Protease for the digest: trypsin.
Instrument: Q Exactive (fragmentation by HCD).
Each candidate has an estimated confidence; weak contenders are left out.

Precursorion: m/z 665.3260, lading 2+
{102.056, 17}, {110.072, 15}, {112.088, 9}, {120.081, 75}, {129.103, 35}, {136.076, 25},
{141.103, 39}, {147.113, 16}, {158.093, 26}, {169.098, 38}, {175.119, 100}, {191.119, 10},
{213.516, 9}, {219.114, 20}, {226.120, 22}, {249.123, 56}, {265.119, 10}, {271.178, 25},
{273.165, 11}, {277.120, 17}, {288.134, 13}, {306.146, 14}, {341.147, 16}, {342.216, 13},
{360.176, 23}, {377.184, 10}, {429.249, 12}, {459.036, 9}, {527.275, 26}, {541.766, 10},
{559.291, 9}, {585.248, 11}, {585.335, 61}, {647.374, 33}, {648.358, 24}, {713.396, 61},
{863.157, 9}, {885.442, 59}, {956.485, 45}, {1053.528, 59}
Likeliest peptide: FEPAGDQPEAIR
Conf.: 99%
Mods: none
Formula: C58H88N16O20
Intensity explained: 70%
Bond coverage: 6 of 11
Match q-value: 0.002
Neutral mass: 1328.637 Da
Fragment ions: y1 (175.119), imm. F (120.081), y6 (713.396), y5 (585.335), y8 (885.442), y10 (1053.528), a2 (249.123), y9 (956.485), int(PA-CO) (141.103), int(PA) (169.098), y1-NH3 (158.093), y10²⁺ (527.275), y2-NH3 (271.178), int(QP) (226.120), imm. E (102.056), b2 (277.120), int(DQP) (341.147), y3-NH3 (342.216), imm. R-NH3 (112.088)